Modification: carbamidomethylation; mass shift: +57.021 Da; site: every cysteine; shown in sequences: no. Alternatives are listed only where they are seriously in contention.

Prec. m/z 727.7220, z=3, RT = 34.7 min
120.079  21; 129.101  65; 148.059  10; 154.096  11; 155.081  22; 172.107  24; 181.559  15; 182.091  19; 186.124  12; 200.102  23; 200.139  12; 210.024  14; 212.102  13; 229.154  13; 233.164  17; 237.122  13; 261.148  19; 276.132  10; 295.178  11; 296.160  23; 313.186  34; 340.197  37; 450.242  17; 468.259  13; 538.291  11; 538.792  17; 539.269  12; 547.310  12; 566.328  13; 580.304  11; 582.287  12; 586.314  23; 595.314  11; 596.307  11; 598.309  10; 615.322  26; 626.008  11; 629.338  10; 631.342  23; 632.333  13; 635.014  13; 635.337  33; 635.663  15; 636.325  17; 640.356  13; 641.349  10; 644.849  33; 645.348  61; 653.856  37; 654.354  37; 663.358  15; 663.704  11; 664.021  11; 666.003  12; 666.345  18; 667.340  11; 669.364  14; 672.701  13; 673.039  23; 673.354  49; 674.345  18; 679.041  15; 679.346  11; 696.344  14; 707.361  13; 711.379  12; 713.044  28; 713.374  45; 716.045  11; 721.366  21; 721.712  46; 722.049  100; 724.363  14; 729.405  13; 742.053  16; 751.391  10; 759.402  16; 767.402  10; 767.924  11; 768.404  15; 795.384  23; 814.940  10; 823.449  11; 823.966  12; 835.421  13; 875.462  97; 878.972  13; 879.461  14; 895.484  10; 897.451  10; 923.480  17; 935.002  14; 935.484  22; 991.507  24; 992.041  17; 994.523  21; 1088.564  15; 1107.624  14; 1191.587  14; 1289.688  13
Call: QALAKAGKGMHGGVPGGKQFIE
Probability correct: 0.90
Modifications: none
Chemical formula: C96H157N29O27S
Precursor error: -3.8 ppm
Explained intensity: 44%
Bonds covered: 10 of 21
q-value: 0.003
Protein match: Extracellular glycoprotein lacritin (LACRT, Q9GZZ8)
Residues: 97-118
Order not fixed by the main ion series: Q1-A2, A4-K5, A6-K8, G9-H11, G12-V14, P15-G17, Q19-F20
Peaks accounted for:
- y(1), 148.059
- y(2), 261.148
- y(8), 875.462
- y(11), 1088.564
- y(14)^2+, 707.361
- y(17)^2+, 835.421
- y(19)^2+, 935.002
- b(2), 200.102
- b(3), 313.186
- b(11)^2+, 547.310
- b(14)^2+, 653.856
- b(17)^2+, 759.402
- b(18)^2+, 823.449
- b(2)-18, 182.091
- b(3)-18, 295.178
- b(3)-17, 296.160
- b(6)-17, 566.328
- b(11)-18^2+, 538.291
- b(11)-17^2+, 538.792
- b(13)-18^2+, 595.314
- b(14)-17, 1289.688
- b(14)-18^2+, 644.849
- b(14)-17^2+, 645.348
- b(18)-17^2+, 814.940
- b(19)-17^2+, 878.972
- a(2), 172.107
- precursor-18^3+, 721.712
- precursor-17^3+, 722.049
- int PGG, 212.102
- int PGGK, 340.197
- int PGGKQ, 468.259
- int PGGKQF, 615.322
- imm F, 120.079
- b(14)^2+ isotope, 654.354

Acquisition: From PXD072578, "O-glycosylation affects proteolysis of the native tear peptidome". Organism of origin: Homo sapiens. Experimental condition: material: tear fluid; extract: endogenous peptides (10 kDa filtrate). These peptides were analyzed without prior protease digestion. Mass spectrometer Orbitrap Eclipse, fragmentation HCD.